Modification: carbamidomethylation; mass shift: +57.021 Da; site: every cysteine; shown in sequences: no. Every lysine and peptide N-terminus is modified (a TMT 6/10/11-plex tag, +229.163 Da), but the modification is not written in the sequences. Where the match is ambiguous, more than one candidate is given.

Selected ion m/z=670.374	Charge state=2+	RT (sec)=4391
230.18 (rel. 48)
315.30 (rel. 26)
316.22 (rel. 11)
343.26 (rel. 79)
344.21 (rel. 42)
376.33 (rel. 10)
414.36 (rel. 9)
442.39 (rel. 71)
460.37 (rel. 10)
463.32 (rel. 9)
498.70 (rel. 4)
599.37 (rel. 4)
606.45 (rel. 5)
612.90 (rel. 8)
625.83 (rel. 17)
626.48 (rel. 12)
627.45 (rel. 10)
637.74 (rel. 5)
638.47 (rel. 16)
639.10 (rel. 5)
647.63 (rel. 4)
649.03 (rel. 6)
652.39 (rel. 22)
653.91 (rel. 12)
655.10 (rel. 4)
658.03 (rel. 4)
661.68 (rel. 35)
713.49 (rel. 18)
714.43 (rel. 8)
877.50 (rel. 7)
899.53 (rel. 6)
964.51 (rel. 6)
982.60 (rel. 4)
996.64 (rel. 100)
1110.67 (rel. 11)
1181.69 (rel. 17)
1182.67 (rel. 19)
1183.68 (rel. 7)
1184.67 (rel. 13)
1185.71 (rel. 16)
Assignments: y1 +K at 376.33, y2 +S at 463.32, y3 +Y at 626.48, y4 +S at 713.49, y5 +W at 899.53, y6 +P at 996.64, b3 +NPW at 627.45, b5 +SY at 877.50, b6 +S at 964.51, a3 at 599.37, p-18^2 at 661.68
Leading candidate: NPWSYSK
Reliability: very strong, 99%
Other candidates: none
PTMs: only the fixed ones; Calculated monoisotopic mass: 1338.7338 Da; Bonds covered: 6 of 6; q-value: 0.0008; Protein: Glutamyl-tRNA(Gln) amidotransferase subunit A, mitochondrial (QRSL1, Q9H0R6); Position in protein: 140-146; Neutral mass: 1338.733 Da; Order taken from the database: none

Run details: The sample material stems from Homo sapiens. Experimental condition: run type: fraction series; strain: Jurkat; material: cells; health: T-cell acute lymphoblastic leukemia cell line; time: 4 hours; tmt channels: vehicle (DMSO) x3, ALV1 1 µM, ALV2 1 µM; fraction: 13. Proteins were digested with trypsin. How were the spectra acquired? On Orbitrap Fusion Lumos, using CID. Expect fragment mass errors of up to 0.5 m/z.